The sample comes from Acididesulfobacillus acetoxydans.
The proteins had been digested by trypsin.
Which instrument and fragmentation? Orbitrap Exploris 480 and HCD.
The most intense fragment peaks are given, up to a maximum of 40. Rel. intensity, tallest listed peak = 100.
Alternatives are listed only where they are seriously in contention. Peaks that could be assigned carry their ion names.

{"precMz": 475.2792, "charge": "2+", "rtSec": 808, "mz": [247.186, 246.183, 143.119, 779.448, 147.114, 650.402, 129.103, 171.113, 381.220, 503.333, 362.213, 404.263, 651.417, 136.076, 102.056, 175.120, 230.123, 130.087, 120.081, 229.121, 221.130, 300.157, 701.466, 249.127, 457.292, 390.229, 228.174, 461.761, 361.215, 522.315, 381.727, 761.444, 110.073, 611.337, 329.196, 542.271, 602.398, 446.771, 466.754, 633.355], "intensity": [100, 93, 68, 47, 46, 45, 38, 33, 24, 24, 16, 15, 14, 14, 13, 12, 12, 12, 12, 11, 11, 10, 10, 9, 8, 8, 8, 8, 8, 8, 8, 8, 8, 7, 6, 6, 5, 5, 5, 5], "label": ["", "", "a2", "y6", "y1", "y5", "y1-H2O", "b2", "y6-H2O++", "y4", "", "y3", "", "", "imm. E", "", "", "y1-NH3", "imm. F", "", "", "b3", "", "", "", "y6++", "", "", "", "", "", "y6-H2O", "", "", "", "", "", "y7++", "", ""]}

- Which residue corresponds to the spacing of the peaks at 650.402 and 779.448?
  The difference is 129.046, which corresponds to glutamate (E), residue mass 129.043.

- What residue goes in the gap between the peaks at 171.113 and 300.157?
  The gap amounts to 129.044; the matching residue is glutamate (E) at residue mass 129.043.

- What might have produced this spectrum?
  GLEFVTRK
Est. probability: 0.99
Lower-ranked matches: none in contention

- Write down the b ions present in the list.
  b2 and b3.

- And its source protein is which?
  GDP-mannose 4,6-dehydratase (gmd, A0A8S0WKS7), residues 183 to 190.

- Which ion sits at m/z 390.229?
  You are looking at y6++ at m/z 390.229, which corresponds to the last 6 residues (EFVTRK), charge 2+.